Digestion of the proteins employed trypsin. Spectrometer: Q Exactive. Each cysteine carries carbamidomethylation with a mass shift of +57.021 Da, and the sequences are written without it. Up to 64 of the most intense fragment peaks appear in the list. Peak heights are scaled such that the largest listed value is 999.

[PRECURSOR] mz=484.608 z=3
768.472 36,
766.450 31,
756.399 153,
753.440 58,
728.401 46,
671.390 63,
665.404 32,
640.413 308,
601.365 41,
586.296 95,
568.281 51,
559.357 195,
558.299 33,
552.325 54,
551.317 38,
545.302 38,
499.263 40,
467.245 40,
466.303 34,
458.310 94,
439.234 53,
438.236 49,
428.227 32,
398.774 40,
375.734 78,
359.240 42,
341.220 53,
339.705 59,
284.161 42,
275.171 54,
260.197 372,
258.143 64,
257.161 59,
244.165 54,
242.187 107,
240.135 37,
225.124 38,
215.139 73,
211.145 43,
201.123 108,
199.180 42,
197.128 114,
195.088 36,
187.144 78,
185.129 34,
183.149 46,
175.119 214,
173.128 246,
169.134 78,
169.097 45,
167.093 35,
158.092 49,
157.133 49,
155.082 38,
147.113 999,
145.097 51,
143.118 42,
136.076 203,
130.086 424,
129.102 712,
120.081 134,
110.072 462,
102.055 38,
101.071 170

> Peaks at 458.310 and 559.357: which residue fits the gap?
The peaks are 101.047 apart, matching threonine (T) with residue mass 101.048.

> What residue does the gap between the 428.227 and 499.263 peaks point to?
The observed gap, 71.036, agrees with the residue mass of alanine (A), 71.037.

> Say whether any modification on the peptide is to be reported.
No, there is none to report.

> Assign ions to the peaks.
175.119 y1+ +R
458.310 y4+ +LLG
559.357 y5+ +T
753.440 y7+ +GH
428.227 b4+
499.263 b5+ +A
586.296 b6+ +S
756.399 b8+ +LG
158.092 y1-NH3+
339.705 y6-H2O++
568.281 b6-H2O+
558.299 a6+
240.135 SLG-H2O internal
258.143 SLG internal
102.055 imm E
110.072 imm H

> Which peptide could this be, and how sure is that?
RAEAASLGHTLLGR
Conf.: 99%

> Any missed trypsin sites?
1 in total, after R1.

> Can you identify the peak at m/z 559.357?
The signal at m/z 559.357 corresponds to y5+, namely the last 5 residues (TLLGR), charge 1+.

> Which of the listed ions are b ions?
b4, b5, b6 and b8.

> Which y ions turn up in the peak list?
y1, y4, y5 and y7.